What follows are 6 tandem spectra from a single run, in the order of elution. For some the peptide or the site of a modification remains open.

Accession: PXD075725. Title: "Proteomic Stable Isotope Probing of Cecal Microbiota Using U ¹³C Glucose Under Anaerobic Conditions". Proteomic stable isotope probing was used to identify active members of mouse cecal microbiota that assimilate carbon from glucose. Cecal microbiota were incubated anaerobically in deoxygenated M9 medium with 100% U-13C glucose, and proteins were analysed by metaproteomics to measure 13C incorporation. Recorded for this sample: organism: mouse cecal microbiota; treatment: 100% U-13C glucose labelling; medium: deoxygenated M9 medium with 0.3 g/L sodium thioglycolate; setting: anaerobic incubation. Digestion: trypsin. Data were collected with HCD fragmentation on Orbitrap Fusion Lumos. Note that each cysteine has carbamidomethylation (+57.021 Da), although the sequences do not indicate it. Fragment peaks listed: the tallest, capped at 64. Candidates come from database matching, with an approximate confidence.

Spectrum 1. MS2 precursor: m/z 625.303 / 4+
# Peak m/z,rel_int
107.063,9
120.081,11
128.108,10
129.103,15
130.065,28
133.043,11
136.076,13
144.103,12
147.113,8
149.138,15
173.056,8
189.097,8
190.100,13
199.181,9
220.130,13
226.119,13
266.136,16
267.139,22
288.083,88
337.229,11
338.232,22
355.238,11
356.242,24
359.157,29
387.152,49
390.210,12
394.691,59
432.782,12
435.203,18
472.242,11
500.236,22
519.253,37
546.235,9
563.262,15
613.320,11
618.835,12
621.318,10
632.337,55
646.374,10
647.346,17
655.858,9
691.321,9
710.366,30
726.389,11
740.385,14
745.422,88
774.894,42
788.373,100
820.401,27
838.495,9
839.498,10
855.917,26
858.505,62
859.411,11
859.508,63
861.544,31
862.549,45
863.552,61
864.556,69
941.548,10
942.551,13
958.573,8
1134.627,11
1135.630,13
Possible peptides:
  EVKDISGLTHGVGWCAPQQGACK 0.90
Explained intensity: 23%
Peak assignments: 788.373 is y7, 394.691 is y7++, 820.401 is b15++, 855.917 is b16++, 435.203 is y4, 647.346 is b13++, 129.103 is y1-H2O, 563.262 is y5, 740.385 is b14++, 618.835 is b12++, 472.242 is b4, 859.411 is y8, 133.043 is C(cam) immonium, 691.321 is y6, 546.235 is y5-NH3, 147.113 is y1

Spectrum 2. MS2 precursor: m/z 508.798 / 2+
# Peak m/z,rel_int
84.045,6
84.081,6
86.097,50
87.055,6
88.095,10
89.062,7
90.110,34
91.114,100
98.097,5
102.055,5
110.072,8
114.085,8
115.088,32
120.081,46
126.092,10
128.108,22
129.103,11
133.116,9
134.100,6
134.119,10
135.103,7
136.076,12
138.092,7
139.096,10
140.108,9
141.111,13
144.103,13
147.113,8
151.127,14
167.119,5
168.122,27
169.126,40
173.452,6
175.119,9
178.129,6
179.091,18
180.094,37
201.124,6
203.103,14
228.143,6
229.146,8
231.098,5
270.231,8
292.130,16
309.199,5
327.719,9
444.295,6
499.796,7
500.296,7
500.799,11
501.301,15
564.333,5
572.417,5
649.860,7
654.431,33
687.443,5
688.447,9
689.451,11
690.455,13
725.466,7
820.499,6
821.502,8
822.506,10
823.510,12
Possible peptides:
  SGFAPIIGVR 0.90
Explained intensity: 21%
Peak assignments: 86.097 is L/I immonium, 120.081 is F immonium, 654.431 is y6, 292.130 is b3, 175.119 is y1, 327.719 is y6++, 500.296 is precursor-H2O++ M+1, 725.466 is y7, 499.796 is precursor-H2O++, 444.295 is y4

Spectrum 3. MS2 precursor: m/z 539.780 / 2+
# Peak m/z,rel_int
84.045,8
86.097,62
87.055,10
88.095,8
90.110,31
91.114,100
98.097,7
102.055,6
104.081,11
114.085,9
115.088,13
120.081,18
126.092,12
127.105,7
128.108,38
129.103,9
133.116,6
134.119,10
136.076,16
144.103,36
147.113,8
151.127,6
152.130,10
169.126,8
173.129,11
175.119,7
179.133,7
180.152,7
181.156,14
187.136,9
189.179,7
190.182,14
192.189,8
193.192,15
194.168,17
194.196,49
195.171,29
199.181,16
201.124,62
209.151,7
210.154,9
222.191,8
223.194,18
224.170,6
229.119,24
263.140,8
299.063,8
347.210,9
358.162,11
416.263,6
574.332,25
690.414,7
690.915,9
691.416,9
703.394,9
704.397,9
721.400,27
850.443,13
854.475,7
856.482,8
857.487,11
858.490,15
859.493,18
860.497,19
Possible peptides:
  DLEFGTAGLR 0.99
Explained intensity: 27%
Peak assignments: 201.124 is a2, 86.097 is L/I immonium, 721.400 is y7, 574.332 is y6, 229.119 is b2, 120.081 is F immonium, 850.443 is y8, 358.162 is b3, 703.394 is y7-H2O, 84.045 is E-H2O immonium, 175.119 is y1, 416.263 is y4, 102.055 is E immonium

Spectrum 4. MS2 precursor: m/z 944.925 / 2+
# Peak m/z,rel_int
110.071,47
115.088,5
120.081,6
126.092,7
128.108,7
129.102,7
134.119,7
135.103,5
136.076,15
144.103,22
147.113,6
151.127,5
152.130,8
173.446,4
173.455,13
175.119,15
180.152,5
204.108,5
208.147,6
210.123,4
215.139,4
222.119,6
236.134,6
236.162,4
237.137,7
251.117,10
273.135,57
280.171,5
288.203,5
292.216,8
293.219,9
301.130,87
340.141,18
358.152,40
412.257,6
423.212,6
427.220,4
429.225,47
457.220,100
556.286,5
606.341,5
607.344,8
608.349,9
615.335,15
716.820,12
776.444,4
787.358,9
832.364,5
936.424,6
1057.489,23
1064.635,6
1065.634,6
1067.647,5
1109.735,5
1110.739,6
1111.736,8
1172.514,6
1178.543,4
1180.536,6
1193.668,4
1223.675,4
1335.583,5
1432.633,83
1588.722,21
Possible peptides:
  HYGVPYDNGVCAAFYR 0.99
Explained intensity: 67%
Peak assignments: 457.220 is b4, 301.130 is b2, 1432.633 is y12, 273.135 is a2, 110.071 is H immonium, 429.225 is a4, 358.152 is b3, 1057.489 is y9, 1588.722 is y14, 340.141 is b3-H2O, 175.119 is y1, 136.076 is Y immonium, 716.820 is y12++, 787.358 is y6, 120.081 is F immonium, 1172.514 is y10, 832.364 is b7, 1335.583 is y11, 556.286 is y4

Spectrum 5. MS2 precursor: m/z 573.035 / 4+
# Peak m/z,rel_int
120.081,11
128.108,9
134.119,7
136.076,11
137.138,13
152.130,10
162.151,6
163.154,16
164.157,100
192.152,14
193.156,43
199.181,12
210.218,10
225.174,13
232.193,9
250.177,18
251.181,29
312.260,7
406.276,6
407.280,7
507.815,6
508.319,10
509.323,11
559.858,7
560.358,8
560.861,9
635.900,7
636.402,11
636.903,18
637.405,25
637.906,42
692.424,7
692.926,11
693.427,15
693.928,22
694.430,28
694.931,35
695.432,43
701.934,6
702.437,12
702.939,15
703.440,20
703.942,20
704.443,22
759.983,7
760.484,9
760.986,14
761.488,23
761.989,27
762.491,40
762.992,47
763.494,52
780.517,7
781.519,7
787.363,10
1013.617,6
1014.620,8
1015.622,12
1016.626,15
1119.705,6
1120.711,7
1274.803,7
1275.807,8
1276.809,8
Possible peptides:
  IIGDHTDKFIQAYFQYDSK 0.60
Peak assignments: 199.181 is a2, 120.081 is F immonium, 136.076 is Y immonium, 787.363 is y6

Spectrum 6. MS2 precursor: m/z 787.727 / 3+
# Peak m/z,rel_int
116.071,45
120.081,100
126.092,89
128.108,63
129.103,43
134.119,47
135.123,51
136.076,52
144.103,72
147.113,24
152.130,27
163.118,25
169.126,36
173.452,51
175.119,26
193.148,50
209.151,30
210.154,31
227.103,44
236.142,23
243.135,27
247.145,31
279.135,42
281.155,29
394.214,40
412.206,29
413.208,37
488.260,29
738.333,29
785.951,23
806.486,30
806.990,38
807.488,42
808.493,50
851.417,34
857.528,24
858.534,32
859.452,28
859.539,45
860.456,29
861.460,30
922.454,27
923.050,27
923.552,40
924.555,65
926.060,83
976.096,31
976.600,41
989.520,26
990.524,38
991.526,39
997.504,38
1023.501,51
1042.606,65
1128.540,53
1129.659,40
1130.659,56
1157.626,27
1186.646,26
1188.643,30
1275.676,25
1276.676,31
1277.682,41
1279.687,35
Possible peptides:
  KLTYTQFDMPLTAIEDFAEK 0.90
Explained intensity: 19%
Peak assignments: 120.081 is F immonium, 1128.540 is b9, 136.076 is Y immonium, 1023.501 is y9, 129.103 is y1-H2O, 997.504 is b8, 851.417 is y7, 738.333 is y6, 922.454 is y8, 163.118 is b3-H2O++, 147.113 is y1